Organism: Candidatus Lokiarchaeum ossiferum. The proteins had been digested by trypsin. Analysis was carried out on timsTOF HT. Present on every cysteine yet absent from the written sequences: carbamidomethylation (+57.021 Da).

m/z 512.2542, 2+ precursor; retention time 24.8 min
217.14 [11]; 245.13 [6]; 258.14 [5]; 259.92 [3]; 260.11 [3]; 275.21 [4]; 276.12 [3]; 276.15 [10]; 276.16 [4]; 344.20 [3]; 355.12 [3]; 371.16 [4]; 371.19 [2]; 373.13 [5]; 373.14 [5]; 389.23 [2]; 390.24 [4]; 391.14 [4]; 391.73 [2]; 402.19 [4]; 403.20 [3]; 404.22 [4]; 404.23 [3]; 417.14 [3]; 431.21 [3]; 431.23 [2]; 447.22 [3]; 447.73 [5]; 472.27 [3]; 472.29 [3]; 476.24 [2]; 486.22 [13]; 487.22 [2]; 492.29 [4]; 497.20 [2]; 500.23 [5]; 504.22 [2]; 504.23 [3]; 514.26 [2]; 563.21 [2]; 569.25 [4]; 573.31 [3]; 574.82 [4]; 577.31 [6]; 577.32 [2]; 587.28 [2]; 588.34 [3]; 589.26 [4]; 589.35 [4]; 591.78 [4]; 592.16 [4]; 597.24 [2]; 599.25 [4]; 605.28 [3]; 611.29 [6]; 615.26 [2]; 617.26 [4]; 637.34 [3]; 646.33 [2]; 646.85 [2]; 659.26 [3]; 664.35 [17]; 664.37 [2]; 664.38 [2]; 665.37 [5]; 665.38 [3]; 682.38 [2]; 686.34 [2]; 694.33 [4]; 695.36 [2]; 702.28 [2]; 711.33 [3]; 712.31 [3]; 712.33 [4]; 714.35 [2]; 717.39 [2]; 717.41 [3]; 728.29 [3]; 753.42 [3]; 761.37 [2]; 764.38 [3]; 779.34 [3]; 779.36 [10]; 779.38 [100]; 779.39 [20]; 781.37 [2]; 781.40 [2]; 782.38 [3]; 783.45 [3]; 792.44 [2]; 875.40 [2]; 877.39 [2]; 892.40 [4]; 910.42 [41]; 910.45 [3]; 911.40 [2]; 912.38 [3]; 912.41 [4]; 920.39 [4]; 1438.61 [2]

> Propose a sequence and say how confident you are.
LMDSSTIEK
Conf.: 0.99
Not ruled out: -

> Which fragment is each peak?
217.14 -> a2, 245.13 -> b2, 276.12 -> int(SST), 276.15 -> y2, 389.23 -> y3, 472.27 -> y4-H2O, 577.32 -> y5, 617.26 -> b6-H2O, 646.33 -> y6-H2O, 664.35 -> y6, 761.37 -> y7-H2O, 779.38 -> y7, 877.39 -> b8, 892.40 -> y8-H2O, 910.42 -> y8

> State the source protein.
Proteasome subunit alpha (NEF87_003031, A0ABY6HTK3), residues 59 to 67.

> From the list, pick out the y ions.
y2, y3, y5, y6, y7 and y8.